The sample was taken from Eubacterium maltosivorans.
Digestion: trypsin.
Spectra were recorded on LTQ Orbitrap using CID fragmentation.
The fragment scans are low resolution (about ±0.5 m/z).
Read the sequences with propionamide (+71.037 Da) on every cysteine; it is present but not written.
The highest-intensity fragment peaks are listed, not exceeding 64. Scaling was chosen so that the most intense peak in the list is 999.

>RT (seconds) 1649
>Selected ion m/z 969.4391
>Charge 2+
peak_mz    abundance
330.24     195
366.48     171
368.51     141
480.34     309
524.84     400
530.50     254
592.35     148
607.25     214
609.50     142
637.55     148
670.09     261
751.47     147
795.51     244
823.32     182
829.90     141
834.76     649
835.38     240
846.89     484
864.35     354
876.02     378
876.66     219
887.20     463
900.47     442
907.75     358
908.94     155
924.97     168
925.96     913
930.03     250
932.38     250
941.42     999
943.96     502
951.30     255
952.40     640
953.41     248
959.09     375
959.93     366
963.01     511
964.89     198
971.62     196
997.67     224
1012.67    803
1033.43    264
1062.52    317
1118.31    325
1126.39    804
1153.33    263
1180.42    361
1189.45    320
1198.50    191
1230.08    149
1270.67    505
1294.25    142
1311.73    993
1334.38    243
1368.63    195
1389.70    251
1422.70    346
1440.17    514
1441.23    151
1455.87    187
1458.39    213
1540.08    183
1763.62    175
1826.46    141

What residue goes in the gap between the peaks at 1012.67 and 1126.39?
With a residue mass of 114.04, asparagine (N) matches the gap of 113.72.

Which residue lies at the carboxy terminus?
R, that is, arginine.

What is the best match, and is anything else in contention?
AVVVNSGNANACTGETGM(+15.99)R (99%)

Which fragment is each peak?
480.34 -> y4, 941.42 -> y8, 1012.67 -> y9, 1126.39 -> y10, 1311.73 -> y12, 1368.63 -> y13, 1455.87 -> y14, 834.76 -> y16^2+, 997.67 -> b11, 1763.62 -> b18, 592.35 -> y5-NH3, 924.97 -> y18-H2O^2+, 795.51 -> b9-NH3, 609.50 -> y5 or b7-H2O

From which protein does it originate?
Arginine biosynthesis bifunctional protein ArgJ (argJ, A0A4P9C6S4), residues 71 to 89.

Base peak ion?
The peak at m/z 941.42 comes from y8, that is, the last 8 residues (CTGETGMR), charge 1+.